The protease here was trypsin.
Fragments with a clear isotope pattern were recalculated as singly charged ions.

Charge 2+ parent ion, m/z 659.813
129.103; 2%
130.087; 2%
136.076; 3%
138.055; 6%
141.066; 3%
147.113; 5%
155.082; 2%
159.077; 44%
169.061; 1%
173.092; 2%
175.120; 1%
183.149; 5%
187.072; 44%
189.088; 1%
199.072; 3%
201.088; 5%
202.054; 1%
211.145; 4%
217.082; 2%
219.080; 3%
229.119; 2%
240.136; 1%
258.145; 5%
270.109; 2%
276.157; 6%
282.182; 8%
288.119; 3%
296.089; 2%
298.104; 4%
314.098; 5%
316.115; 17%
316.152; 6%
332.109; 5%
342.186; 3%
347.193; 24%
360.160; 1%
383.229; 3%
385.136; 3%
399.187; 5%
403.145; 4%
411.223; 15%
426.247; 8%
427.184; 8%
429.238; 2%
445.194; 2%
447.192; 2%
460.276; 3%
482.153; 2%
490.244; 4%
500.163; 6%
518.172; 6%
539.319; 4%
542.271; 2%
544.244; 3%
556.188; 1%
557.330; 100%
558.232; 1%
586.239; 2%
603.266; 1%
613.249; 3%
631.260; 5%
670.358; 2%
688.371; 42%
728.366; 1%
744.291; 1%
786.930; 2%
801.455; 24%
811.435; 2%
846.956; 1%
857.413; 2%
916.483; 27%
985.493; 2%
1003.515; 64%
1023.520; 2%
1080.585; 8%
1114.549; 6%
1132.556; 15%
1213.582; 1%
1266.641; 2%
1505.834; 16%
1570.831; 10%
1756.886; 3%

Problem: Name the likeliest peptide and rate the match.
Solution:
1. DAESDLMPIAEK (prob. 0.99)

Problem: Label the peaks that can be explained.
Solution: 557.330 -> y5, 1003.515 -> y9, 187.072 -> b2, 159.077 -> a2, 688.371 -> y6, 916.483 -> y8, 347.193 -> y3, 801.455 -> y7, 316.115 -> b3, 411.223 -> internal-PIAE, 1132.556 -> y10, 282.182 -> internal-PIA, 276.157 -> y2, 316.152 -> internal-SDL, 500.163 -> b5-H2O, 1114.549 -> y10-H2O, 518.172 -> b5, 147.113 -> y1, 332.109 -> internal-ESD, 314.098 -> internal-ESD-H2O, 201.088 -> internal-AE, 258.145 -> y2-H2O, 183.149 -> internal-PI-CO, 631.260 -> b6, 403.145 -> b4, 211.145 -> internal-PI, 539.319 -> y5-H2O, 298.104 -> b3-H2O, 288.119 -> a3, 199.072 -> internal-ES-H2O, 613.249 -> b6-H2O, 460.276 -> y4, 385.136 -> b4-H2O, 342.186 -> internal-LMP, 129.103 -> y1-H2O, 217.082 -> internal-ES, 670.358 -> y6-H2O, 130.087 -> y1-NH3, 445.194 -> internal-ESDL, 447.192 -> internal-SDLM, 173.092 -> internal-AE-CO, 229.119 -> internal-DL, 744.291 -> b7-H2O, 189.088 -> internal-ES-CO, 360.160 -> internal-DLM, 603.266 -> a6, 169.061 -> b2-H2O

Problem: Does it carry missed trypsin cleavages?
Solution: None.

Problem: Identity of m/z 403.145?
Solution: Identity of m/z 403.145: b4 - the first 4 residues (DAES), charge 1+.

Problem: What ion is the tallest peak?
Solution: That's y5 at m/z 557.330, in other words the last 5 residues (PIAEK), charge 1+.

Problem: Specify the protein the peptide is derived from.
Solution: Rab proteins geranylgeranyltransferase component A (LOC113508531, A0A7E5X2K3, Trichoplusia ni), residues 412 to 423.